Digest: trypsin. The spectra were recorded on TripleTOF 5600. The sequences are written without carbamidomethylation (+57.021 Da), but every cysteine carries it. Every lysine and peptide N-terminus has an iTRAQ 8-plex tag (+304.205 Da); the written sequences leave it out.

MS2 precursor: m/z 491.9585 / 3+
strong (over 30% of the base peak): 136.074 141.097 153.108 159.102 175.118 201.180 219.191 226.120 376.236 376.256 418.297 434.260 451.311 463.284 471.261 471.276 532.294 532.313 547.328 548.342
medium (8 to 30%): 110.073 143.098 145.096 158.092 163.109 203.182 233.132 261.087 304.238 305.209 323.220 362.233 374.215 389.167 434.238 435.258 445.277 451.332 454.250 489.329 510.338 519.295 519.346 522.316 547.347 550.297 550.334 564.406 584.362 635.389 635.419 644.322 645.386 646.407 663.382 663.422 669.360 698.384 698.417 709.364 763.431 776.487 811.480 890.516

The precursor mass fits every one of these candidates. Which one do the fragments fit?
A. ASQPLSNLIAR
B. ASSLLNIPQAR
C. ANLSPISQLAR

Answer: B
b and y ions with a match: 3 for A, 10 for B and 2 for C.

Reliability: 99%
Fragment assignments: [(471.261, "y4"), (376.256, "b1"), (175.118, "y1"), (463.284, "b2"), (532.294, "b3-H2O"), (645.386, "b4-H2O"), (698.384, "y6"), (890.516, "b6"), (374.215, "y3"), (811.480, "y7"), (776.487, "b5"), (158.092, "y1-NH3"), (584.362, "y5"), (445.277, "b2-H2O"), (522.316, "a3")]